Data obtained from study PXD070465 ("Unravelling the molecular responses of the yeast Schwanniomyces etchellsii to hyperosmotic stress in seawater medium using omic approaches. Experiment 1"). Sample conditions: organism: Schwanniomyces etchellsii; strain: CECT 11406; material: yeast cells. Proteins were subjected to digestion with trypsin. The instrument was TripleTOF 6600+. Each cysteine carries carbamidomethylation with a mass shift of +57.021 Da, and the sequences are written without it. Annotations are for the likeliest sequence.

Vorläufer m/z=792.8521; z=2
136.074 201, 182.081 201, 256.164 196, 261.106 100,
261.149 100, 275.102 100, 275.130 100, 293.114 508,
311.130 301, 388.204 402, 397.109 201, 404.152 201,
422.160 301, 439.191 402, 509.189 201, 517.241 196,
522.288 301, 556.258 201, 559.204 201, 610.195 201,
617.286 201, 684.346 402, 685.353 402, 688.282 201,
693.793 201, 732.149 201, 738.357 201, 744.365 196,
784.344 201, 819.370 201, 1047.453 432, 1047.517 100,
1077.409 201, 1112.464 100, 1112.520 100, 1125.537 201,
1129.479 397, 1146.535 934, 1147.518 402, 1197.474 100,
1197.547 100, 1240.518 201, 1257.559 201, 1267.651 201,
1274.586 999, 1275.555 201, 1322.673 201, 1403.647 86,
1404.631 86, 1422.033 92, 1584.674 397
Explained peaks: y1 +Y (182.081) | y2 +E (311.130) | y3 +Q (439.191) | b3 +CKV (388.204) | b7 (819.370) | b9 +NN (1047.453) | b10 +V (1146.535) | b11 +Q (1274.586) | b12 +E (1403.647) | y2-H2O (293.114) | y3-NH3 (422.160) | b10-NH3 (1129.479) | b11-NH3 (1257.559) | b12-NH3++ (693.793) | parent-NH3++ (784.344) | immonium Y (136.074)
Candidate: CKVTDTNNNVQEY
Match probability: 0.99
Runners-up: none
Mods: only the fixed ones
Calculated monoisotopic mass: 1583.6886 Da
Mass error: +0.7 ppm
Backbone bonds with an ion: 6 of 12
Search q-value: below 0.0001
Observed mass: 1583.690 Da